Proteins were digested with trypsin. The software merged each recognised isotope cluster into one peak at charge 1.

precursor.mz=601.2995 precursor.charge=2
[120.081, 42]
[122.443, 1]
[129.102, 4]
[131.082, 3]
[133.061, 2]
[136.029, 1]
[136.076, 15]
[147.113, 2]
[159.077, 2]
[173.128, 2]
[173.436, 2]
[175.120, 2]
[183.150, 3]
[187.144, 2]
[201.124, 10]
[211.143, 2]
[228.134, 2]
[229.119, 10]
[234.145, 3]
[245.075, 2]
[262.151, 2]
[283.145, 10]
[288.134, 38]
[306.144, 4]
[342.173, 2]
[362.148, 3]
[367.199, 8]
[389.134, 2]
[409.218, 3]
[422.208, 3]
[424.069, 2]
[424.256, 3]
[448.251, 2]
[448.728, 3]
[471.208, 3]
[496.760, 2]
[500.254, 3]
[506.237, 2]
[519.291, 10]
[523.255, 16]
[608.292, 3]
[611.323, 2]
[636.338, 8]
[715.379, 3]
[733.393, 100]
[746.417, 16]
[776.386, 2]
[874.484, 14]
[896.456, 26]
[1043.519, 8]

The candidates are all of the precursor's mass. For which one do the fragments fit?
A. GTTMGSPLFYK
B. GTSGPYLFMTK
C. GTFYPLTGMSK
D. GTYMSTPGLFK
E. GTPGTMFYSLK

Choice C, GTFYPLTGMSK.

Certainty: 0.99
Peak assignments: y7+ at 733.393, imm. F at 120.081, b3-H2O+ at 288.134, y8+ at 896.456, y5+ at 523.255, imm. Y at 136.076, y7++ at 367.199, y6+ at 636.338, y9+ at 1043.519, b3+ at 306.144, y1-H2O+ at 129.102, y8++ at 448.728, y2+ at 234.145, a2+ at 131.082, y4+ at 422.208, internal PLTGM at 500.254, internal PL-CO at 183.150, y7-H2O+ at 715.379, b2+ at 159.077, internal PL at 211.143, y1+ at 147.113